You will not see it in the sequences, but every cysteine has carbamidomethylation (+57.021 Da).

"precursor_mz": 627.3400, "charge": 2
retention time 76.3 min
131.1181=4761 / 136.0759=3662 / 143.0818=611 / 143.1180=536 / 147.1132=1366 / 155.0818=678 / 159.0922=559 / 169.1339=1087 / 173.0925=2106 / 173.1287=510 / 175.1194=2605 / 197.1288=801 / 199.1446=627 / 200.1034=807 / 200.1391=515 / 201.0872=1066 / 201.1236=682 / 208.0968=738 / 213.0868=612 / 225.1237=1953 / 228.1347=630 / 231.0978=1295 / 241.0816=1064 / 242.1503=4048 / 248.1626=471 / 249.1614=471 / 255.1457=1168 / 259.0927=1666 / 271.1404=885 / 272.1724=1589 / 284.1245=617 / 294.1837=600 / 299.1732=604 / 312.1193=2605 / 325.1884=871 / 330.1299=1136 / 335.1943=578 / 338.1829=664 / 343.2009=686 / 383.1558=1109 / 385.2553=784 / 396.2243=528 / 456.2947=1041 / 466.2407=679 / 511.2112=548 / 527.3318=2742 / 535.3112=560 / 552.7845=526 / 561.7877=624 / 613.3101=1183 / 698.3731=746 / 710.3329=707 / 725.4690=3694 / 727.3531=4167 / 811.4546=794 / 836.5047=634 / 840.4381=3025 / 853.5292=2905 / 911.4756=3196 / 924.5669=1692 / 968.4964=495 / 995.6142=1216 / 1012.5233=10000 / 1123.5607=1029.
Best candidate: LQTAINFQYR
Confidence: 0.90
Modified residues: none; Formula: C57H88N16O16; Theoretical neutral mass: 1252.6564 Da; Mass error: +7.2 ppm; Backbone bonds with an ion: 8 of 9; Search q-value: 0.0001; Order not shown by the fragments: L1-Q2
Fragment annotation:
131.1181=4761 (n/a) / 136.0759=3662 (imm Y) / 143.0818=611 (n/a) / 143.1180=536 (n/a) / 147.1132=1366 (n/a) / 155.0818=678 (internal-TA-H2O) / 159.0922=559 (n/a) / 169.1339=1087 (n/a) / 173.0925=2106 (internal-TA) / 173.1287=510 (n/a) / 175.1194=2605 (y1+) / 197.1288=801 (n/a) / 199.1446=627 (n/a) / 200.1034=807 (n/a) / 200.1391=515 (internal-IN-CO) / 201.0872=1066 (n/a) / 201.1236=682 (n/a) / 208.0968=738 (n/a) / 213.0868=612 (n/a) / 225.1237=1953 (b2-NH3+) / 228.1347=630 (internal-IN) / 231.0978=1295 (n/a) / 241.0816=1064 (n/a) / 242.1503=4048 (b2+) / 248.1626=471 (n/a) / 249.1614=471 (n/a) / 255.1457=1168 (n/a) / 259.0927=1666 (n/a) / 271.1404=885 (n/a) / 272.1724=1589 (n/a) / 284.1245=617 (n/a) / 294.1837=600 (n/a) / 299.1732=604 (internal-AIN) / 312.1193=2605 (n/a) / 325.1884=871 (b3-H2O+) / 330.1299=1136 (n/a) / 335.1943=578 (n/a) / 338.1829=664 (y2+) / 343.2009=686 (b3+) / 383.1558=1109 (n/a) / 385.2553=784 (n/a) / 396.2243=528 (b4-H2O+) / 456.2947=1041 (n/a) / 466.2407=679 (y3+) / 511.2112=548 (n/a) / 527.3318=2742 (n/a) / 535.3112=560 (n/a) / 552.7845=526 (n/a) / 561.7877=624 (y9-H2O++) / 613.3101=1183 (y4+) / 698.3731=746 (n/a) / 710.3329=707 (y5-NH3+) / 725.4690=3694 (n/a) / 727.3531=4167 (y5+) / 811.4546=794 (n/a) / 836.5047=634 (n/a) / 840.4381=3025 (y6+) / 853.5292=2905 (n/a) / 911.4756=3196 (y7+) / 924.5669=1692 (n/a) / 968.4964=495 (n/a) / 995.6142=1216 (n/a) / 1012.5233=10000 (y8+) / 1123.5607=1029 (y9-NH3+).
Probable second peptide in the scan: AEAM(ox)RPAQSILYSLSTK, 3+, precursor 628.00. Ions: 147.1132 y1+, 201.0872 b2+, 248.1626 y2+, 335.1943 y3+, 535.3112 y5+, 698.3731 y6+, 811.4546 y7+

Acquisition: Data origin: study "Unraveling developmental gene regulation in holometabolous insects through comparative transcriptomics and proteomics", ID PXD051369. The sample originates from Bombyx mori. Sample conditions: material: whole animal; time: egg, freshly laid (white); stage: egg. Enzyme used for proteolysis: trypsin. The instrument was Orbitrap Exploris 480, and the fragmentation method was HCD.